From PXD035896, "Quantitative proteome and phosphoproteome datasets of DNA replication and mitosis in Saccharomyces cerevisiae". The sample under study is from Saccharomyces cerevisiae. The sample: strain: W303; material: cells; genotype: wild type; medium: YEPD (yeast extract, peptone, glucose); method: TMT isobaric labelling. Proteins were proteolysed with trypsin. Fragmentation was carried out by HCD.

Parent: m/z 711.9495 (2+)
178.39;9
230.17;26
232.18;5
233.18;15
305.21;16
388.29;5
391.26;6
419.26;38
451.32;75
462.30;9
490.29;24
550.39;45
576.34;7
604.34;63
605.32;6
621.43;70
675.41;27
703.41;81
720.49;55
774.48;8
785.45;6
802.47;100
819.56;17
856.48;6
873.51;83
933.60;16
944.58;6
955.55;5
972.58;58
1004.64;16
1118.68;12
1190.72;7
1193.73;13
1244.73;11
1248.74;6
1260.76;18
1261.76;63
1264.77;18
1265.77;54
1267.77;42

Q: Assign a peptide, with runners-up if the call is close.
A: [+304.2071]-NANVVAVK[+304.2071] [almost certain]

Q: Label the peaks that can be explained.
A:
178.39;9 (unknown)
230.17;26 (unknown)
232.18;5 (unknown)
233.18;15 (unknown)
305.21;16 (cleaved tag)
388.29;5 (unknown)
391.26;6 (a1)
419.26;38 (b1)
451.32;75 (y1)
462.30;9 (a2)
490.29;24 (b2)
550.39;45 (y2)
576.34;7 (a3)
604.34;63 (b3)
605.32;6 (unknown)
621.43;70 (y3)
675.41;27 (a4)
703.41;81 (b4)
720.49;55 (y4)
774.48;8 (a5)
785.45;6 (b5-NH3)
802.47;100 (b5)
819.56;17 (y5)
856.48;6 (b6-NH3)
873.51;83 (b6)
933.60;16 (y6)
944.58;6 (a7)
955.55;5 (b7-NH3)
972.58;58 (b7)
1004.64;16 (y7)
1118.68;12 (unknown)
1190.72;7 (unknown)
1193.73;13 (unknown)
1244.73;11 (unknown)
1248.74;6 (unknown)
1260.76;18 (unknown)
1261.76;63 (unknown)
1264.77;18 (unknown)
1265.77;54 (unknown)
1267.77;42 (unknown)

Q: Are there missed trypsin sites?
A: Zero.

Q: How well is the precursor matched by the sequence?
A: The theoretical value, m/z 711.9498, yields a relative error of -0.5 ppm.

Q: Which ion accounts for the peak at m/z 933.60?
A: The signal at m/z 933.60 corresponds to y6, namely the last 6 residues (NVVAVK), charge 1+.